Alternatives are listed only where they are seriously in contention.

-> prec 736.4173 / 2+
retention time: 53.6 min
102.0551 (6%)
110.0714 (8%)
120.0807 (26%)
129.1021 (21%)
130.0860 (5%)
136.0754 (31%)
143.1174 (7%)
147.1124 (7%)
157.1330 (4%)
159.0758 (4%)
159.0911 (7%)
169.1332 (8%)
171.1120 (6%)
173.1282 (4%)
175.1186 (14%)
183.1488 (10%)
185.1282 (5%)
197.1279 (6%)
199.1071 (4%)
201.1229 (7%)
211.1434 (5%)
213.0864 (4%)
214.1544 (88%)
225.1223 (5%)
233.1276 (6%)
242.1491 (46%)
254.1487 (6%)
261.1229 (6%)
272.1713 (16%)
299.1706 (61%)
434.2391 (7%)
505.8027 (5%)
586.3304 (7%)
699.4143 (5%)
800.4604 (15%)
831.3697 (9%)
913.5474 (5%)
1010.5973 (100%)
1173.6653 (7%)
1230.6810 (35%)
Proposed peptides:
  [+57.0215]-ALGYPITINTVPR, toss-up, 60%
Observed mass: 1470.820 Da
Identified fragments:
175.1186,y1+
272.1713,y2+
586.3304,y5+
699.4143,y6+
800.4604,y7+
913.5474,y8+
1010.5973,y9+
505.8027,y9++
1173.6653,y10+
1230.6810,y11+
242.1491,b2+
299.1706,b3+
214.1544,a2+
143.1174,int. LG-CO
169.1332,int. VP-CO
171.1120,int. LG
173.1282,int. TV-CO
183.1488,int. PI-CO
197.1279,int. VP
201.1229,int. TV
211.1434,int. PI
233.1276,int. YP-CO
261.1229,int. YP
136.0754,immonium Y

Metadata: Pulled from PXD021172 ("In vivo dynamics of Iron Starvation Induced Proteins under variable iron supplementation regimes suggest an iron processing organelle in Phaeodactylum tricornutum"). Organism(s): Phaeodactylum tricornutum. Experimental condition: material: cells. The sample was digested using trypsin. MS instrument: Q Exactive Plus.